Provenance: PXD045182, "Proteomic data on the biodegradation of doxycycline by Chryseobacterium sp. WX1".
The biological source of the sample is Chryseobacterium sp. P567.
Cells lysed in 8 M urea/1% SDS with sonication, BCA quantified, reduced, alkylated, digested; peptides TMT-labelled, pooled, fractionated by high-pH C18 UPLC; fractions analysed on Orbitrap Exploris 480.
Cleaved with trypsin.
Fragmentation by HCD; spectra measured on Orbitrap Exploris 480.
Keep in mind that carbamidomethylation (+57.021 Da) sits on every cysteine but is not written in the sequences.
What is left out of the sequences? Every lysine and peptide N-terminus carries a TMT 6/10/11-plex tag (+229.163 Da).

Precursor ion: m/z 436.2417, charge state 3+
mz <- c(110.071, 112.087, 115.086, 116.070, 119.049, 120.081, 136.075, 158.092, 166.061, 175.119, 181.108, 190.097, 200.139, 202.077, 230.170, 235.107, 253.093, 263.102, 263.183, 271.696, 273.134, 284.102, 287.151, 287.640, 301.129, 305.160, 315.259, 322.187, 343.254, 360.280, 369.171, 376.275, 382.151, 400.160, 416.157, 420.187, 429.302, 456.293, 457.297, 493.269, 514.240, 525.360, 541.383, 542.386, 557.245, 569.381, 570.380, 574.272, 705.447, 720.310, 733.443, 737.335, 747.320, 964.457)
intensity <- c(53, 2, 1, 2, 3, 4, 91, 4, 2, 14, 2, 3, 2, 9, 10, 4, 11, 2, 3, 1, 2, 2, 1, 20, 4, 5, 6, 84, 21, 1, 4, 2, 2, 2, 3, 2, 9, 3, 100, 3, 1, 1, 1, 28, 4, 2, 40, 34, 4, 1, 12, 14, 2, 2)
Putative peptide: LNIYHDFR - near certain
Precursor mass error: +0.0 ppm
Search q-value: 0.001
Neutral mass: 1305.703 Da
Residues the ladder does not order: H5-D6
Ions assigned: imm. H (110.071); imm. R-17 (112.087); imm. F (120.081); imm. Y (136.075); y1-17 (158.092); y1 (175.119); tag ion (230.170); internal DF-28 (235.107); internal HD (253.093); internal DF (263.102); internal YH-28 (273.134); y4(2+) (287.640); internal YH (301.129); y2-17 (305.160); a1 (315.259); y2 (322.187); b1 (343.254); y5(2+) (369.171); internal HDF (400.160); internal YHD (416.157); y3-17 (420.187); a2 (429.302); b2 (457.297); b6(2+) (493.269); a3 (542.386); y4-17 (557.245); b3 (570.380); y4 (574.272); a4 (705.447); y5-17 (720.310); b4 (733.443); y5 (737.335); y7 (964.457)